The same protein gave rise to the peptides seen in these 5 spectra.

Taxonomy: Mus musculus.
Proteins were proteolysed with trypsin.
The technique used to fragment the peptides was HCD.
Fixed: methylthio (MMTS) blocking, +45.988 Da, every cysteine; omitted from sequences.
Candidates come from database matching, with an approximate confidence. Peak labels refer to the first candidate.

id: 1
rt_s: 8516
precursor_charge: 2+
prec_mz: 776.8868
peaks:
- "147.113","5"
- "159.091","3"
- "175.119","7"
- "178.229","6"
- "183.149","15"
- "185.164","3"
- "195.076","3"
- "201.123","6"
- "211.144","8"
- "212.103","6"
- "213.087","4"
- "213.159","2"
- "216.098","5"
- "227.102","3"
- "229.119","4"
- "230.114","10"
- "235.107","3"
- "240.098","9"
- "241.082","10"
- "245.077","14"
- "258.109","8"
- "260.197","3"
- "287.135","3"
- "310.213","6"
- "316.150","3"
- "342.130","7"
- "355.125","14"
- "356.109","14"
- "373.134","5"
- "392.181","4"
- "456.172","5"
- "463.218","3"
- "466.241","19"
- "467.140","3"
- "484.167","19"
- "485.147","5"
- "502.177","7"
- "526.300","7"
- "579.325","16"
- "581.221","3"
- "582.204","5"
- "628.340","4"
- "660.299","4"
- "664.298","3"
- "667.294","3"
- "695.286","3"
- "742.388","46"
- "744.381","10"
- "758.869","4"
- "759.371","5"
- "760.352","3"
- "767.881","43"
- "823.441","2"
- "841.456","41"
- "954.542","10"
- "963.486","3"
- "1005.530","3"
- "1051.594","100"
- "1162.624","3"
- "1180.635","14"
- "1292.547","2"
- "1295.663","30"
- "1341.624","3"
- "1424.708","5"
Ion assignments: 175.119 y1, 183.149 internal PI-CO, 185.164 internal IV-CO, 211.144 internal PI, 213.159 internal IV, 227.102 internal EP, 230.114 a2, 235.107 internal SF, 240.098 b2-H2O, 241.082 b2-NH3, 245.077 internal ED, 258.109 b2, 310.213 internal PIV, 342.130 internal DEP, 355.125 b3-H2O, 356.109 b3-NH3, 373.134 b3, 466.241 y4, 484.167 b4-H2O, 485.147 b4-NH3, 502.177 b4, 526.300 y9 2+, 579.325 y5, 581.221 b5-H2O, 582.204 b5-NH3, 695.286 b6-NH3, 742.388 y6, 767.881 prec-H2O 2+, 823.441 y7-H2O, 841.456 y7, 954.542 y8, 1051.594 y9, 1162.624 y10-H2O, 1180.635 y10, 1295.663 y11, 1424.708 y12
Shortlist:
* QEDEPIVYLGSFR	very high, 99%

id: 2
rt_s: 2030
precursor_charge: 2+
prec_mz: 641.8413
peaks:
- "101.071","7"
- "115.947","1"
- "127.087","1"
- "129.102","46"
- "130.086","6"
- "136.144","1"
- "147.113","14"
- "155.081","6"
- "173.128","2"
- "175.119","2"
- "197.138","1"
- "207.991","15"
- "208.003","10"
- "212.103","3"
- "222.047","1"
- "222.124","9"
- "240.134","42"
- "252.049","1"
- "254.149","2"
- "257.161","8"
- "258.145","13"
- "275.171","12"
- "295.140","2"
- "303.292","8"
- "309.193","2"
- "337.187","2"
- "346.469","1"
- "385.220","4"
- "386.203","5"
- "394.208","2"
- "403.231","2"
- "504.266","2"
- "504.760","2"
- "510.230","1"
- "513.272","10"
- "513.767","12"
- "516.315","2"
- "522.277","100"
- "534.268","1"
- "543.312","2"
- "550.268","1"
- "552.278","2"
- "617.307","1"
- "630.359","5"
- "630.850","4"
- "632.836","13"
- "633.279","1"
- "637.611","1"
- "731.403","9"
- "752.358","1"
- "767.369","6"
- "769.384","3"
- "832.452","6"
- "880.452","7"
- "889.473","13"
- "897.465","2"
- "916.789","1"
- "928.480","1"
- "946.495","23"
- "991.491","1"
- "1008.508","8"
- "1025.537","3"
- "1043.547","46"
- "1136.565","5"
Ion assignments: 101.071 Imm-Q, 127.087 internal PG-CO, 129.102 y1-H2O, 130.086 y1-NH3, 147.113 y1, 155.081 internal PG, 212.103 internal PGG, 222.124 b2-H2O, 240.134 b2, 257.161 y2-H2O, 258.145 y2-NH3, 275.171 y2, 309.193 a3, 337.187 b3, 385.220 y3-H2O, 386.203 y3-NH3, 394.208 b4, 403.231 y3, 504.760 b10 2+, 513.272 y10-H2O 2+, 513.767 y10-NH3 2+, 516.315 y4, 522.277 y10 2+, 534.268 b6-H2O, 552.278 b6, 630.359 y5, 632.836 prec-H2O 2+, 731.403 y6, 767.369 b8, 832.452 y7, 880.452 b9, 889.473 y8, 928.480 y9-H2O, 946.495 y9, 991.491 b10-NH3, 1008.508 b10, 1025.537 y10-H2O, 1043.547 y10, 1136.565 b11
Shortlist:
* (pyro)-QKPGGTTNLQQK	very high, 99%

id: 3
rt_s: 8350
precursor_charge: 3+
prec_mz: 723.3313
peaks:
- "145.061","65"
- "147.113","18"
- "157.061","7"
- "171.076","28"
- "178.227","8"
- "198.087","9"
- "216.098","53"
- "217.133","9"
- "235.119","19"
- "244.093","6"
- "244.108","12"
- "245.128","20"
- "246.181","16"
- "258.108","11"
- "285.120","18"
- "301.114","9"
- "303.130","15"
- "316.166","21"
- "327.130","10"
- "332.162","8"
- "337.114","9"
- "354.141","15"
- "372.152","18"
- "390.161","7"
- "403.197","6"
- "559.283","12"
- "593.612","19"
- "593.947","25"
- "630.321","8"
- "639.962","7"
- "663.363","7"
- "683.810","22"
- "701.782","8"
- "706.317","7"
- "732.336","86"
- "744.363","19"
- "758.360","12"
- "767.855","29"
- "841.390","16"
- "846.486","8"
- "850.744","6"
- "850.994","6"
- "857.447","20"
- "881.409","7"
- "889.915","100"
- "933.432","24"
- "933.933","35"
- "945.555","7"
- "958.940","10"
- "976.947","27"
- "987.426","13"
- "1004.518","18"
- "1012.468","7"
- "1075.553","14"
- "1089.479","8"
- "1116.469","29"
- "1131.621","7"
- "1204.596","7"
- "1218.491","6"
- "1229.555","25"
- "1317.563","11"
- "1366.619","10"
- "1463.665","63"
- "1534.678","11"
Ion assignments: 145.061 b2, 147.113 y1, 198.087 b3-H2O, 216.098 b3, 217.133 internal PF-CO, 235.119 internal PH, 244.093 internal EN, 245.128 internal PF, 246.181 y2, 285.120 b4-H2O, 303.130 b4, 316.166 internal PFA, 332.162 internal SPF, 372.152 b5-H2O, 390.161 b5, 403.197 internal SPFA, 663.363 internal PFAPHL, 683.810 y11 2+, 706.317 internal PHLEND, 732.336 y12 2+, 758.360 y6, 767.855 y13 2+, 841.390 y14 2+, 881.409 y15-NH3 2+, 889.915 y15 2+, 933.432 y16 2+, 933.933 y16 2+ iso1, 976.947 y17 2+, 987.426 y8, 1012.468 y18 2+, 1116.469 y9, 1229.555 y10, 1366.619 y11, 1463.665 y12
Shortlist:
* SGASSPFAPHLENDYCSLVK	very high, 99%

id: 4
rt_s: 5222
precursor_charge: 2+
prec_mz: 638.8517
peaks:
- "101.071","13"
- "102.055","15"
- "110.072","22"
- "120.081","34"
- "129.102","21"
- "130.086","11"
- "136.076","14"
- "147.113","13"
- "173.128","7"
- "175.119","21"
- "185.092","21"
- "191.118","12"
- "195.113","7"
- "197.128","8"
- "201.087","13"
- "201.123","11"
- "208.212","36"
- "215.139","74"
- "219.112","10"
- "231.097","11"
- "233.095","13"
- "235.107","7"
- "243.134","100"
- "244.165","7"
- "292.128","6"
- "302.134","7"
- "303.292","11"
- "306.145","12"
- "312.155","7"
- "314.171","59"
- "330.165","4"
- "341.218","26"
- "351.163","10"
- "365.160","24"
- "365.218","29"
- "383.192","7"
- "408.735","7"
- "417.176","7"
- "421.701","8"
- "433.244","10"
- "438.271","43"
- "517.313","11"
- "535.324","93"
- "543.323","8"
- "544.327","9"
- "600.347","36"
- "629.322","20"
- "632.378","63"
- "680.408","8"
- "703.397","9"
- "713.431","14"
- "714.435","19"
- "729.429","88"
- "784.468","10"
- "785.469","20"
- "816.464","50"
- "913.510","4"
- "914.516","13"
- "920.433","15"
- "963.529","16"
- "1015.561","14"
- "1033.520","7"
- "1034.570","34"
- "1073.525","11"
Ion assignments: 102.055 Imm-E, 120.081 Imm-F, 129.102 y1-H2O, 130.086 y1-NH3, 147.113 y1, 185.092 internal SP, 191.118 internal AF-CO, 195.113 internal PP, 201.087 internal EA, 215.139 a2, 219.112 internal AF, 235.107 internal FS, 243.134 b2, 244.165 y2, 306.145 internal AFS, 314.171 b3, 341.218 y3, 365.218 y7 2+, 408.735 y8 2+, 438.271 y4, 535.324 y5, 632.378 y6, 729.429 y7, 816.464 y8, 963.529 y9, 1034.570 y10
Shortlist:
* LEAFSPPPPPPK	very high, 99%
Probable co-eluting peptide: EMTEALGPGTIR (2+, m/z 637.83): 175.119 y1, 543.323 y5, 600.347 y6, 713.431 y7, 784.468 y8, 913.510 y9

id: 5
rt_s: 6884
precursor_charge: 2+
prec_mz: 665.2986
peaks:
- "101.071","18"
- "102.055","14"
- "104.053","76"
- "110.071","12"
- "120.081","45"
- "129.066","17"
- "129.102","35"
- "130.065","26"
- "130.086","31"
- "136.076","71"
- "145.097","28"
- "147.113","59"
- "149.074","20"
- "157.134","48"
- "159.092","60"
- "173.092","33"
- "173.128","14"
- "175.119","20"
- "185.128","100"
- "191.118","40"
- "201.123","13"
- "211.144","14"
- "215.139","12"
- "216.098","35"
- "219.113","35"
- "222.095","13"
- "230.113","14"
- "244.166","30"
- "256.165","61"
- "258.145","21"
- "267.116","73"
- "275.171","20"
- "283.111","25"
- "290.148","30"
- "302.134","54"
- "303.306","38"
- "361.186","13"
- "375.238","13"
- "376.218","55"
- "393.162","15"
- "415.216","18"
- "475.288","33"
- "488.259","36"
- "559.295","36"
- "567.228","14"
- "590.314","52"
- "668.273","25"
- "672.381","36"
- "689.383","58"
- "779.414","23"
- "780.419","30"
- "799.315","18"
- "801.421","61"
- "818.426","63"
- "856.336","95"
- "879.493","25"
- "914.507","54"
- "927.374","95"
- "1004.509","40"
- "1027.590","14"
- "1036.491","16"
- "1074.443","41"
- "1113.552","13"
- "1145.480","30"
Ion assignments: 104.053 Imm-M, 120.081 Imm-F, 129.102 y1-H2O, 130.086 y1-NH3, 147.113 y1, 157.134 a2, 185.128 b2, 244.166 y2, 256.165 b3, 290.148 internal AAF, 361.186 internal AAFA, 393.162 y3, 567.228 y5, 668.273 y6, 799.315 y7, 856.336 y8, 927.374 y9, 1074.443 y10, 1145.480 y11
Shortlist:
* LAAFAGMTSSCPK	high, 90%

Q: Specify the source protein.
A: Inactive tyrosine-protein kinase PRAG1 (Prag1, Q571I4).

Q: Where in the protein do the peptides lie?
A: QEDEPIVYLGSFR (112-124), LAAFAGMTSSCPK (190-202), SGASSPFAPHLENDYCSLVK (329-348), LEAFSPPPPPPK (683-694), QKPGGTTNLQQK (1189-1200).

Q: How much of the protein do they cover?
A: They cover 5% of the protein, 70 of its 1373 residues.